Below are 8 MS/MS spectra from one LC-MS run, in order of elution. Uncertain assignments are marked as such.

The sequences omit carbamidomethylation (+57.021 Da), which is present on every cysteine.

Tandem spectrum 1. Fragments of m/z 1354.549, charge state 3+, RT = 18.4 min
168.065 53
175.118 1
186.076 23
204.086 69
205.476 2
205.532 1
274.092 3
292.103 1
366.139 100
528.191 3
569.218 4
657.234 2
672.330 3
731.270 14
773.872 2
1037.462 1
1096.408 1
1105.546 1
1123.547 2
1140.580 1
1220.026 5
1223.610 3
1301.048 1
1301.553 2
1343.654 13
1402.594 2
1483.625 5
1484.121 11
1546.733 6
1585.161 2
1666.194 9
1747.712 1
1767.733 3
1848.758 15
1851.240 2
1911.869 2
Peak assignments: no assignments
Peptide call: unassigned

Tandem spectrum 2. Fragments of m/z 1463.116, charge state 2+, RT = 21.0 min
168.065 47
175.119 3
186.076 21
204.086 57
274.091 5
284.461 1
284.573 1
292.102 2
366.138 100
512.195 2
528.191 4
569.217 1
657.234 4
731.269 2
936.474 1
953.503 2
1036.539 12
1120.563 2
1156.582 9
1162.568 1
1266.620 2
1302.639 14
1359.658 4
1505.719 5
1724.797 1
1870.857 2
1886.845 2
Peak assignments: no assignments
Peptide call: not identified

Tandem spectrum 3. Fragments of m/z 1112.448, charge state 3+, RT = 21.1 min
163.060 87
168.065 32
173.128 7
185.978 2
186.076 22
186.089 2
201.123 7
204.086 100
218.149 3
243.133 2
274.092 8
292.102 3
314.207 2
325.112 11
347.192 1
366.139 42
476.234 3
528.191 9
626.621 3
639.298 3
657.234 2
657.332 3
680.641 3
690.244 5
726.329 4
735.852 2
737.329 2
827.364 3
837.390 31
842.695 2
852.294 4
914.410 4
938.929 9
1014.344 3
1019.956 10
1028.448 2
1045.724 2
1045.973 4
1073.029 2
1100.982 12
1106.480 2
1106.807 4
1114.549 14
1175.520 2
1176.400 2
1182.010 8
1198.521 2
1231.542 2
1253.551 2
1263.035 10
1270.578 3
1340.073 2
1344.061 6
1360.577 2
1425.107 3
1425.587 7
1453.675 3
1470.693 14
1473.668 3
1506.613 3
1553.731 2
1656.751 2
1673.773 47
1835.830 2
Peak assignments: HexNAc-2H2O oxonium = 168.065 | a2 = 173.128 | HexNAc-H2O oxonium = 186.076 | b2 = 201.123 | HexNAc oxonium = 204.086 | y2 = 218.149 | int LE = 243.133 | b3 = 314.207 | y3 = 347.192 | HexHexNAc oxonium = 366.139 | y4 = 476.234 | Hex2HexNAc oxonium = 528.191 | y5 = 639.298 | y6 = 726.329 | Y0^2 = 735.852 | Y1^2 = 837.390 | y8 = 914.410 | Y2^2 = 938.929 | Y3^2 = 1019.956 | y9 = 1028.448 | Y4^2 = 1100.982 | Y5^2 = 1182.010 | b11 = 1253.551 | y11 = 1270.578 | Y0 = 1470.693 | Y1 = 1673.773
Peptide call: TVLENSTSYEEAK carrying about 1865 Da of N-glycan of unsettled composition (90%)

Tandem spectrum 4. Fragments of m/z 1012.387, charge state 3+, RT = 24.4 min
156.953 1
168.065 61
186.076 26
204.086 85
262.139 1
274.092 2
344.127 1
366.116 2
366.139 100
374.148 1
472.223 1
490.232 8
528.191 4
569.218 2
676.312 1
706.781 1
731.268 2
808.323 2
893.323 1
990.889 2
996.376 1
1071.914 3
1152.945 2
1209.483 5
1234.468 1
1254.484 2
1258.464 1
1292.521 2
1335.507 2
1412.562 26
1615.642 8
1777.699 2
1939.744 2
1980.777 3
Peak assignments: HexNAc-2H2O oxonium = 168.065 | HexNAc-H2O oxonium = 186.076 | HexNAc oxonium = 204.086 | y2 = 262.139 | int PMD = 344.127 | HexHexNAc oxonium = 366.139 | b3 = 374.148 | y4-18 = 472.223 | y4 = 490.232 | Hex2HexNAc oxonium = 528.191 | y5 = 676.312 | Y1^2 = 706.781 | Y2^2 = 808.323 | y7 = 996.376 | Y0 = 1209.483 | Y1 = 1412.562 | Y2 = 1615.642 | Y3 = 1777.699 | Y4 = 1939.744
Peptide call: VN[Glycan:HexNAc5Hex5]CCWPMDK (90%)
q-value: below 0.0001

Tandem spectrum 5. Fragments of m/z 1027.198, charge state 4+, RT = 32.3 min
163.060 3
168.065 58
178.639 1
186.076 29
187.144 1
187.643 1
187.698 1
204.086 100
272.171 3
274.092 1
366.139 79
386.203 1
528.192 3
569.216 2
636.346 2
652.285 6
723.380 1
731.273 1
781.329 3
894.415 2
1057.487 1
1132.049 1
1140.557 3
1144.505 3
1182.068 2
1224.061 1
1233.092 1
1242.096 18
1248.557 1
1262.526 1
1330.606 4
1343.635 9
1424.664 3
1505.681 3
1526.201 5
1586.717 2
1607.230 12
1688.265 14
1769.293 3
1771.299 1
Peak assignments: HexNAc-2H2O oxonium = 168.065 | HexNAc-H2O oxonium = 186.076 | a2 = 187.144 | HexNAc oxonium = 204.086 | y2 = 272.171 | HexHexNAc oxonium = 366.139 | b4 = 386.203 | Hex2HexNAc oxonium = 528.192 | b6 = 636.346 | y5 = 652.285 | b7 = 723.380 | y6 = 781.329 | y7 = 894.415 | y8 = 1057.487 | Y0^2 = 1140.557 | y9 = 1144.505 | Y1^2 = 1242.096 | y11 = 1330.606 | Y2^2 = 1343.635 | Y3^2 = 1424.664 | Y4^2 = 1505.681 | Y5^2 = 1586.717
Peptide call: TINGIHSN[Glycan:HexNAc5Hex5]ISVSYLEGCYPR (90%)
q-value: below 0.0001

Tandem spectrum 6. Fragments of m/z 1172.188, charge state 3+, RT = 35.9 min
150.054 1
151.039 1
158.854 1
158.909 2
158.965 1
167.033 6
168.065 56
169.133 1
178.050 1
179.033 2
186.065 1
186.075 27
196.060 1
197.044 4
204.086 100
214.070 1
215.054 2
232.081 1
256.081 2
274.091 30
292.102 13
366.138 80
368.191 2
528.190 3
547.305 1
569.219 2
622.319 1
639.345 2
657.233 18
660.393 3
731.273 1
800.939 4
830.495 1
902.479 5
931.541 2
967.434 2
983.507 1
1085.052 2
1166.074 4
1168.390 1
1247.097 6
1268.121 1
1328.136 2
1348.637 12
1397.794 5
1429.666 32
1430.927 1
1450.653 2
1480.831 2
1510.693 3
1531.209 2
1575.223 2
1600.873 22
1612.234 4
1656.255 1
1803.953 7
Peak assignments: HexNAc-2H2O oxonium = 168.065 | a2 = 169.133 | HexNAc-H2O oxonium = 186.075 | HexNAc oxonium = 204.086 | NeuAc-H2O oxonium = 274.091 | NeuAc oxonium = 292.102 | HexHexNAc oxonium = 366.138 | b4 = 368.191 | Hex2HexNAc oxonium = 528.190 | y5 = 547.305 | b7-17 = 622.319 | b7 = 639.345 | HexHexNAcNeuAc oxonium = 657.233 | y6 = 660.393 | Y1^2 = 800.939 | y8 = 830.495 | Y2^2 = 902.479 | y9 = 931.541 | Y3^2 = 983.507 | Y0 = 1397.794 | Y1 = 1600.873 | Y2 = 1803.953
Peptide call: VPGN[Glycan:HexNAc5Hex5NeuAc1]VTAVLGETLK (90%)
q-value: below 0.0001

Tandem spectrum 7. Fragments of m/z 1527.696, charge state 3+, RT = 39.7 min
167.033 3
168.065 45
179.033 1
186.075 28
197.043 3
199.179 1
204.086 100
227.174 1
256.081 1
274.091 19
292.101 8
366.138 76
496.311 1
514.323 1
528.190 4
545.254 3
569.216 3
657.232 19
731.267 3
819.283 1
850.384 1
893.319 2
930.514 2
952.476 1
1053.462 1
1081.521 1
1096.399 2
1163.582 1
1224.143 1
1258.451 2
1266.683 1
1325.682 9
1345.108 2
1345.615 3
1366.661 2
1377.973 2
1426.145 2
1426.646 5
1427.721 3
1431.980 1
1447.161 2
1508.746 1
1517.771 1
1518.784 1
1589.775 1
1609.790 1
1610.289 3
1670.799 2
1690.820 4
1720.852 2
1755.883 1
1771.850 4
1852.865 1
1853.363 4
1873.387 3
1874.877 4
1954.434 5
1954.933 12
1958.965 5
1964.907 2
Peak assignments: HexNAc-2H2O oxonium = 168.065 | HexNAc-H2O oxonium = 186.075 | a2 = 199.179 | HexNAc oxonium = 204.086 | b2 = 227.174 | HexHexNAc oxonium = 366.138 | b5-18 = 496.311 | b5 = 514.323 | Hex2HexNAc oxonium = 528.190 | y8 = 850.384 | b9 = 930.514 | y11 = 1163.582 | Y0^2 = 1224.143 | b13-18 = 1266.683 | Y1^2 = 1325.682 | y15 = 1517.771 | y15 iso1 = 1518.784
Peptide call: LLISSLSESPASVSILSQADNTSK with an N-glycan of about 2134 Da, composition not settled (90%)

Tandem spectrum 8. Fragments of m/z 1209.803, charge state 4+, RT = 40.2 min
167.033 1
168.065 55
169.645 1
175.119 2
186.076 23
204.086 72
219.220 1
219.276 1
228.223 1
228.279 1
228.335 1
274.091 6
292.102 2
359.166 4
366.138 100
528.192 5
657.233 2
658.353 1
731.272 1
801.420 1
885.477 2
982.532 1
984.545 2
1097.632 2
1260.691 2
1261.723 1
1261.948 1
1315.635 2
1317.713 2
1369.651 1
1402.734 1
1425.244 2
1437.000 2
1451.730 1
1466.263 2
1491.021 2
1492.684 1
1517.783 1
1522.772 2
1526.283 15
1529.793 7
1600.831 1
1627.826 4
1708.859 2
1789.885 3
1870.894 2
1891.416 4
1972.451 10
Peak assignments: HexNAc-2H2O oxonium = 168.065 | y1 = 175.119 | HexNAc-H2O oxonium = 186.076 | HexNAc oxonium = 204.086 | b3 = 359.166 | HexHexNAc oxonium = 366.138 | Hex2HexNAc oxonium = 528.192 | b6 = 658.353 | b8 = 885.477 | b9 = 984.545 | b10 = 1097.632 | b11 = 1260.691 | b12 = 1317.713 | Y1^2 = 1526.283 | b14 = 1529.793 | b15 = 1600.831 | Y2^2 = 1627.826 | Y3^2 = 1708.859 | Y4^2 = 1789.885 | Y5^2 = 1870.894
Peptide call: RSDSVILNVLYGPDAPTISPLNTSYR, glycosylated (about 1988 Da of glycan, composition uncertain) (90%)

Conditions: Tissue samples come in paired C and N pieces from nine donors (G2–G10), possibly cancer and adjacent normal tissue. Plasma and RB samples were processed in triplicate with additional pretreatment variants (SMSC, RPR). The enzyme used for digestion was trypsin. The technique used to fragment the peptides was HCD.